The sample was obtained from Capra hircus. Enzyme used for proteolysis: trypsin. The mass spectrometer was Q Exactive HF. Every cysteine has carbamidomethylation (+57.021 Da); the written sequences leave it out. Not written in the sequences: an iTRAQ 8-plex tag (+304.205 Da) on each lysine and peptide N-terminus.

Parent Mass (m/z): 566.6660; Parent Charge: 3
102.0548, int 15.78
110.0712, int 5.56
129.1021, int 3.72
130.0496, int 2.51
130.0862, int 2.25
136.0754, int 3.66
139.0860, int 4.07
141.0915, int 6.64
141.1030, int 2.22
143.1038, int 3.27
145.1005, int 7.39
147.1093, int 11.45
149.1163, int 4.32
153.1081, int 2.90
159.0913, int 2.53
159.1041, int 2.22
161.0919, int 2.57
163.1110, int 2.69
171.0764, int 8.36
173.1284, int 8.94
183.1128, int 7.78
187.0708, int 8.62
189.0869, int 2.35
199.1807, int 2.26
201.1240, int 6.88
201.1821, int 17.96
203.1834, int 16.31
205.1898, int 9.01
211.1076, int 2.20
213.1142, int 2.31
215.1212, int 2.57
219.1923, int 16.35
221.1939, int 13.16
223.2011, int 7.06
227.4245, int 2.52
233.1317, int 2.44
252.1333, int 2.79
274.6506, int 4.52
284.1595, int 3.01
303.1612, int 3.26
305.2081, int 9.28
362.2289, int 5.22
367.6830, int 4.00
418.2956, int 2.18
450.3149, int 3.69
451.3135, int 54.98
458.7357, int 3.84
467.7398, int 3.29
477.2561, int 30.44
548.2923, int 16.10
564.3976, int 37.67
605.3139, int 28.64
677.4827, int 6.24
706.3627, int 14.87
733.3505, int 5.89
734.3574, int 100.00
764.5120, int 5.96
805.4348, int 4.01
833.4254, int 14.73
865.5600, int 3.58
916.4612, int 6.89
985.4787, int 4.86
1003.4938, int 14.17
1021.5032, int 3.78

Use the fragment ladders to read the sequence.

The neutral mass calculated from the precursor m/z 566.6660 and charge 3+ is 1696.976 Da.

y ions in order from the C-terminus, measured from water plus a proton (19.018):
y1 451.3135: +432.2957 = K(+304.21)
y2 564.3976: +113.0841 = L/I
y3 677.4827: +113.0851 = L/I
y4 764.5120: +87.0293 = S
y5 865.5600: +101.0480 = T
Last y ion to MH+: 832.42 = residues left unassigned

Start at 1.007 (a proton) and follow the b series from the N-terminus:
b1 362.2289: +361.2216 = G with the terminal +304.21
b2 477.2561: +115.0272 = D
b3 548.2923: +71.0362 = A
b4 605.3139: +57.0216 = G
b5 734.3574: +129.0435 = E
b6 833.4254: +99.0680 = V
b8 1021.5032: +188.0778 = a gap that could be G + M, or S + T
The last b ion falls 658.47 short of MH+ minus water, which corresponds to residues left unassigned

We match the spectrum to GDAGEVTSLLK, calculated mass 1696.982 Da. The masses do not tell L from I, so that choice is not read from the ladders.

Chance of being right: 99%
Fragment ions: 451.3135 is y1+; 564.3976 is y2+; 677.4827 is y3+; 764.5120 is y4+; 865.5600 is y5+; 362.2289 is b1+; 477.2561 is b2+; 548.2923 is b3+; 605.3139 is b4+; 734.3574 is b5+; 833.4254 is b6+; 1021.5032 is b8+; 916.4612 is b7-H2O+; 1003.4938 is b8-H2O+; 706.3627 is a5+; 805.4348 is a6+; 161.0919 is int TS-CO; 171.0764 is int TS-H2O; 187.0708 is int DA; 189.0869 is int TS; 102.0548 is Imm-E; 305.2081 is cleaved tag